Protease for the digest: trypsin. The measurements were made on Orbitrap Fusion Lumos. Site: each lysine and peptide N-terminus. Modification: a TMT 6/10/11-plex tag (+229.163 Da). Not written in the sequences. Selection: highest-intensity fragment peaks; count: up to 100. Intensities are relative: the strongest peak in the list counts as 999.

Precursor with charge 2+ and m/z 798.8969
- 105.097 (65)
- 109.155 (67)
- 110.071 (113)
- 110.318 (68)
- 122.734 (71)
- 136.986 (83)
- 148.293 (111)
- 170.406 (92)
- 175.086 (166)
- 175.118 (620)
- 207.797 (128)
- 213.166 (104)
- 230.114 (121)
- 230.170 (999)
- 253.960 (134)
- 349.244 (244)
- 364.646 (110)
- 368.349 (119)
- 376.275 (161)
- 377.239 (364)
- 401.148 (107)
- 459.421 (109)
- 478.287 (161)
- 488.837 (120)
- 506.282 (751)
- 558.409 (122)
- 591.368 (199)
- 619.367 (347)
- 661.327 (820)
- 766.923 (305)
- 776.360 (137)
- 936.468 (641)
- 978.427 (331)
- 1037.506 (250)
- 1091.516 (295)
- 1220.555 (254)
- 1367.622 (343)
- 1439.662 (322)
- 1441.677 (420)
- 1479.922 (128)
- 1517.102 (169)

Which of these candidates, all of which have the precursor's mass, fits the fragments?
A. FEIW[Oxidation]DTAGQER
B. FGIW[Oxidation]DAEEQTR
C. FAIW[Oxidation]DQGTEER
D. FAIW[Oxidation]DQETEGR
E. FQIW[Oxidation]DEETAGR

A fits best. The b and y ion matches total 11 for A, 3 for B, 3 for C, 3 for D and 3 for E.

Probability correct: 0.90
Annotated peaks: 175.118 = y1, 230.114 = int TAG, 230.170 = intact tag, 349.244 = a1, 377.239 = b1, 478.287 = a2, 506.282 = b2, 591.368 = a3, 619.367 = b3, 661.327 = y6, 776.360 = y7, 936.468 = b5, 978.427 = y8, 1037.506 = b6, 1091.516 = y9, 1220.555 = y10